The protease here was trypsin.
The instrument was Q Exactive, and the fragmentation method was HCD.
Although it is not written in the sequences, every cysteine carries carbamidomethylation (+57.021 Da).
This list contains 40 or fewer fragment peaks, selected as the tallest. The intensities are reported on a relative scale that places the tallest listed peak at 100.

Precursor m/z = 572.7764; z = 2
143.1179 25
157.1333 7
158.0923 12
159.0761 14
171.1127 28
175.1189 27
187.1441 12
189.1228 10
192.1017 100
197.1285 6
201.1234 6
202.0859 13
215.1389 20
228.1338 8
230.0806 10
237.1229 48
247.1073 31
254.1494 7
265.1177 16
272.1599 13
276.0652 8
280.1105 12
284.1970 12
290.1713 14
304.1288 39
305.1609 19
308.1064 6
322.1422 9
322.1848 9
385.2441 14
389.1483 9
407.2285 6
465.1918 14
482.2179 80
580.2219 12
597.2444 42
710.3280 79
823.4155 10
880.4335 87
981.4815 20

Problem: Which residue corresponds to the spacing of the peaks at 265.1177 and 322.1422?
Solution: Delta = 57.0245; match: glycine (G) (residue mass 57.0215).

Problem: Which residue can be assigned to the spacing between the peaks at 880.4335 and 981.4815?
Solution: The gap amounts to 101.0480; the matching residue is threonine (T) at residue mass 101.0477.

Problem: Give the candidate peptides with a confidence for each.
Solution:
1. YTGIIDCFR [0.99]

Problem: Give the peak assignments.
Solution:
- y7, 880.4335
- y3, 482.2179
- y5, 710.3280
- a2, 237.1229
- y4, 597.2444
- b3-H2O, 304.1288
- b2-H2O, 247.1073
- internal GI, 171.1127
- y1, 175.1189
- internal GI-CO, 143.1179
- y8, 981.4815
- y2-NH3, 305.1609
- b2, 265.1177
- internal TGII, 385.2441
- internal TG, 159.0761
- y3-NH3, 465.1918
- internal TGI, 272.1599
- y1-NH3, 158.0923
- internal CF-CO, 280.1105
- internal GII, 284.1970
- y4-NH3, 580.2219
- y6, 823.4155
- y2, 322.1848
- internal IDC, 389.1483
- b3, 322.1422
- internal DC, 276.0652
- internal TGI-H2O, 254.1494
- internal CF, 308.1064

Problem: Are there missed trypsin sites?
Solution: There are none.

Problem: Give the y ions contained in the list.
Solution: y1, y2, y3, y4, y5, y6, y7 and y8.